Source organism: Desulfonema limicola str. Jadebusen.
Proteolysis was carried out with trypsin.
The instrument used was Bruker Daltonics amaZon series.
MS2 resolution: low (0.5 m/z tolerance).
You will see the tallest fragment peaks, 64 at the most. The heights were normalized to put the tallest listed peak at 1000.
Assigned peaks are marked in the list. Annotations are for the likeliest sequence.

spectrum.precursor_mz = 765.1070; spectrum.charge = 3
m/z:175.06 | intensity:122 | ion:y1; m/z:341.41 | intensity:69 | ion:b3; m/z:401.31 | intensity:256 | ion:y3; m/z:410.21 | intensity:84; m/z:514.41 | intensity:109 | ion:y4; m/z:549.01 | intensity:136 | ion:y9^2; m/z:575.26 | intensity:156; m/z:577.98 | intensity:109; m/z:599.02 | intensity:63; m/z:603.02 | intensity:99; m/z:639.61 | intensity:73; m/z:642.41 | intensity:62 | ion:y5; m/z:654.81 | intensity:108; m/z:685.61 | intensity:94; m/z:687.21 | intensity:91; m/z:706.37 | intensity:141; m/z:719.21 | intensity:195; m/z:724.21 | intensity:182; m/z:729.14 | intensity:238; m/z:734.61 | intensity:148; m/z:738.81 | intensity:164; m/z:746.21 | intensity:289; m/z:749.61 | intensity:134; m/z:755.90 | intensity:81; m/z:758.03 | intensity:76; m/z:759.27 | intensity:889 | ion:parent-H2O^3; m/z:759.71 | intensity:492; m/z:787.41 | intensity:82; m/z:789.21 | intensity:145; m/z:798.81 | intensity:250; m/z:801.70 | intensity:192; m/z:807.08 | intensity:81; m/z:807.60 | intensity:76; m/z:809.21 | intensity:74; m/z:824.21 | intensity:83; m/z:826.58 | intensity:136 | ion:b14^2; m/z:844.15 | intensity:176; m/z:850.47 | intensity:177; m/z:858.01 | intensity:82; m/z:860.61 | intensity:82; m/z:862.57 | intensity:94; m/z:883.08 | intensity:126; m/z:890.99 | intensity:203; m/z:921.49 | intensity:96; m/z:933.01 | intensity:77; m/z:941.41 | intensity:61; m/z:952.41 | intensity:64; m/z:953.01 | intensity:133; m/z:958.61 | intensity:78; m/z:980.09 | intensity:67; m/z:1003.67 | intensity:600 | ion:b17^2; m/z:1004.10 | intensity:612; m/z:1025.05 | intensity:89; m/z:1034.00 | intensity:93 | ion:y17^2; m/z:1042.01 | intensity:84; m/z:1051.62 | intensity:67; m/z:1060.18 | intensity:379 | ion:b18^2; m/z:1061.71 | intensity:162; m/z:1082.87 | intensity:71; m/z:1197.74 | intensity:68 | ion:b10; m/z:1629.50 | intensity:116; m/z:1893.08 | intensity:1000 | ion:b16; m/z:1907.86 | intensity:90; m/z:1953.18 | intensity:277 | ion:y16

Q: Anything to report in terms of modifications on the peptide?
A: Yes, the peptide carries carbamidomethylation on C6.

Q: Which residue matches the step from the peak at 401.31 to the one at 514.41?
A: A difference of 113.10 is observed; it matches leucine or isoleucine (L/I), residue mass 113.08.

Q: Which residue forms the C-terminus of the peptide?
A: It is arginine (R).

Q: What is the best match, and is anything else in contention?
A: NLIIDC(cam)EEPIVIIEQLILR (prob. 98%)

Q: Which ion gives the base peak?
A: The peak at m/z 1893.08 is b16: the first 16 residues (NLIIDCEEPIVIIEQL), charge 1+.

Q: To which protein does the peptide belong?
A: Bacterial sensory transduction regulator (dnl_25370, A0A975B7I5), residues 39 to 57.

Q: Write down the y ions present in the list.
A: y1, y3, y4, y5, y9, y16 and y17.